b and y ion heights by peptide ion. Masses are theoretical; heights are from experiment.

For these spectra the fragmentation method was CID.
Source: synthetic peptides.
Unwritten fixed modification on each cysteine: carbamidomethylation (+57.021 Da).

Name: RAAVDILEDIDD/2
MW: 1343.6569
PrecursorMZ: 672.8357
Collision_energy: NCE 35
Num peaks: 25
228.146 10 b2
249.072 300 y2
299.183 20 b3
313.685 20 b6 2+
362.156 70 y3
370.227 110 b7 2+
398.251 140 b4
434.748 110 b8 2+
477.183 210 y4
492.261 719 b9 2+
513.278 150 b5
548.803 939 b10 2+
606.225 999 y5
626.362 699 b6
719.309 360 y6
739.446 709 b7
832.393 90 y7
868.489 789 b8
947.420 80 y8
983.516 979 b9
1046.489 20 y9
1096.600 689 b10
1117.526 10 y10
1188.563 50 y11
1211.627 10 b11

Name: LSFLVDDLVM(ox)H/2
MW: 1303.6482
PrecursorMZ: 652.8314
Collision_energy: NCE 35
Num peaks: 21
201.123 10 b2
303.112 70 y2
348.192 170 b3
402.181 160 y3
461.276 190 b4
479.239 20 y8 2+
515.265 140 y4
552.773 500 y9 2+
560.344 240 b5
596.289 70 y10 2+
630.292 270 y5
675.371 70 b6
745.319 999 y6
790.398 60 b7
844.387 899 y7
903.482 80 b8
957.471 260 y8
1002.551 30 b9
1104.539 110 y9
1149.586 20 b10
1191.571 20 y10

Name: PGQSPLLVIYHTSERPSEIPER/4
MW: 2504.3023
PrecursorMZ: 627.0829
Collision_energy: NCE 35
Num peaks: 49
283.140 80 b3
370.172 60 b4
371.528 20 y9 3+
400.539 10 y10 3+
401.214 30 y3
414.217 20 y7 2+
434.221 10 y11 3+
467.225 20 b5
479.908 140 y12 3+
492.267 70 y8 2+
514.298 70 y4
556.788 60 y9 2+
560.302 90 b15 3+
571.957 210 y14 3+
580.309 150 b6
592.653 20 b16 3+
600.304 190 y10 2+
603.338 120 b11 2+
604.979 140 y15 3+
643.341 160 y5
650.828 410 y11 2+
653.861 40 b12 2+
664.678 40 b18 3+
680.369 50 y17 3+
693.393 140 b7
697.377 40 b13 2+
702.372 40 b19 3+
712.720 999 y18 3+
719.358 559 y12 2+
730.373 50 y6
734.723 20 b20 3+
741.730 659 y19 3+
761.899 50 b14 2+
777.737 70 b21 3+
784.417 210 y20 3+
792.461 250 b8
800.889 679 y13 2+
803.424 490 y21 3+
827.426 80 y7
839.949 40 b15 2+
857.431 470 y14 2+
888.476 20 b16 2+
905.545 100 b9
906.966 180 y15 2+
963.508 120 y16 2+
1020.050 30 y17 2+
1053.055 20 b19 2+
1068.609 180 b10
1112.569 70 y9

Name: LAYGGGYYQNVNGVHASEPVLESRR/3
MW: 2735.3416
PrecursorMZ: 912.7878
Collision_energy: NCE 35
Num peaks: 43
418.252 36 y3
428.754 143 y7 2+
462.235 36 b5
493.275 36 y8 2+
519.256 54 b6
536.791 89 y9 2+
547.295 36 y4
572.309 196 y10 2+
640.839 268 y11 2+
660.379 36 y5
682.320 89 b7
690.373 71 y12 2+
718.884 107 y13 2+
759.447 107 y6
775.905 214 y14 2+
797.376 517 b15 2+
825.440 178 y15 2+
845.383 303 b8
856.500 107 y7
876.410 178 b17 2+
882.461 517 y16 2+
940.932 36 b18 2+
946.490 357 y17 2+
985.543 36 y8
989.458 71 b19 2+
1028.022 928 y18 2+
1072.575 36 y9
1087.484 54 b10
1109.554 143 y19 2+
1138.064 375 y20 2+
1160.056 36 b22 2+
1166.575 464 y21 2+
1186.553 125 b11
1195.086 999 y22 2+
1203.572 36 b23 2+
1276.617 482 y23 2+
1281.622 36 b24 2+
1300.596 18 b12
1312.136 71 y24 2+
1357.617 18 b13
1456.686 18 b14
1649.872 18 y15
1664.782 18 b16

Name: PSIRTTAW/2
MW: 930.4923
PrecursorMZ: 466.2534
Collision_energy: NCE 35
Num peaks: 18
185.092 90 b2
205.097 559 y1
276.134 190 y2
278.166 20 b5 2+
298.176 30 b3
328.690 50 b6 2+
364.208 250 b7 2+
374.211 30 y6 2+
377.182 10 y3
417.727 30 y7 2+
454.277 80 b4
478.230 20 y4
555.325 50 b5
634.331 130 y5
656.373 220 b6
727.410 999 b7
747.415 260 y6
834.447 230 y7

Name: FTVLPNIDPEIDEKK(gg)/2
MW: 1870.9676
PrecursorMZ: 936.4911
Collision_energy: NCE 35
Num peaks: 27
348.192 70 b3
389.251 50 y2
461.276 100 b4
518.293 130 y3
558.329 20 b5
633.320 150 y4
657.830 10 y10 2+
672.372 30 b6
706.357 509 y11 2+
746.404 70 y5
762.899 230 y12 2+
785.456 90 b7
812.433 30 y13 2+
862.957 10 y14 2+
875.447 20 y6
900.483 260 b8
972.500 919 y7
1087.527 360 y8
1126.578 20 b10
1200.611 70 y9
1239.662 50 b11
1314.654 40 y10
1354.689 60 b12
1411.706 999 y11
1483.731 20 b13
1524.790 30 y12
1611.826 20 b14

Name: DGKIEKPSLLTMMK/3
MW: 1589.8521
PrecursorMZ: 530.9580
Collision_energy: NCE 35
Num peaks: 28
173.056 29 b2
278.153 88 y2
301.151 88 b3
312.166 29 y5 2+
384.716 88 b7 2+
409.194 88 y3
412.224 88 y7 2+
414.235 294 b4
428.232 59 b8 2+
460.751 970 y8 2+
484.774 59 b9 2+
510.241 411 y4
524.798 999 y9 2+
541.316 29 b10 2+
543.277 352 b5
589.320 206 y10 2+
591.840 147 b11 2+
623.326 470 y5
645.862 911 y11 2+
657.360 118 b12 2+
671.372 264 b6
709.909 88 y12 2+
722.881 176 b13 2+
736.410 206 y6
738.420 176 y13 2+
823.442 235 y7
920.494 500 y8
1048.589 29 y9

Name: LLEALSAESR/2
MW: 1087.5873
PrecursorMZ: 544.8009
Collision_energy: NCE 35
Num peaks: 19
175.119 40 y1
227.175 350 b2
262.151 240 y2
331.677 20 y6 2+
356.218 220 b3
391.194 210 y3
427.255 370 b4
431.717 70 y8 2+
462.231 380 y4
488.259 60 y9 2+
549.263 90 y5
627.371 230 b6
662.347 450 y6
698.408 100 b7
733.384 440 y7
827.451 80 b8
862.427 999 y8
914.483 30 b9
975.511 30 y9

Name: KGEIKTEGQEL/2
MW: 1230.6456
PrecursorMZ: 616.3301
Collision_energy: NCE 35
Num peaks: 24
186.124 57 b2
261.145 57 y2
315.166 143 b3
329.200 114 b6 2+
389.203 57 y3
402.709 143 y7 2+
428.250 999 b4
446.225 143 y4
459.251 57 y8 2+
486.261 200 b9 2+
523.772 57 y9 2+
550.783 714 b10 2+
552.283 143 y10 2+
556.345 228 b5
575.267 171 y5
657.393 86 b6
676.315 86 y6
786.436 285 b7
804.410 285 y7
843.457 57 b8
917.494 285 y8
971.516 285 b9
1046.536 86 y9
1103.558 400 y10

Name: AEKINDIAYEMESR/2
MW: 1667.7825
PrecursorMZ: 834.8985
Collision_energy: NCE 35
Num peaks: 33
262.151 70 y2
329.182 50 b3
391.194 50 y3
392.714 10 b7 2+
442.266 300 b4
443.192 60 y7 2+
499.734 10 y8 2+
522.234 180 y4
556.309 80 b5
557.248 50 y9 2+
614.269 20 y10 2+
639.805 20 b11 2+
651.277 260 y5
670.811 30 y11 2+
671.336 390 b6
704.327 20 b12 2+
734.859 450 y12 2+
747.843 50 b13 2+
784.420 240 b7
799.380 90 y13 2+
814.340 529 y6
855.457 110 b8
885.377 979 y7
998.461 659 y8
1018.520 110 b9
1113.488 320 y9
1147.563 100 b10
1227.531 999 y10
1278.604 40 b11
1340.615 450 y11
1407.646 110 b12
1468.710 30 y12
1494.678 60 b13

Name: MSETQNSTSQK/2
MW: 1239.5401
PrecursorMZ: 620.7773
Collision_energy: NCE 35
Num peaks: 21
219.080 79 b2
275.171 79 y2
348.122 143 b3
362.203 444 y3
447.220 95 y8 2+
449.170 270 b4
463.251 333 y4
511.741 365 y9 2+
550.283 460 y5
555.257 428 y10 2+
577.229 412 b5
664.326 904 y6
691.272 206 b6
778.304 111 b7
792.385 412 y7
879.351 143 b8
893.432 999 y8
966.383 32 b9
1022.475 539 y9
1094.442 48 b10
1109.507 333 y10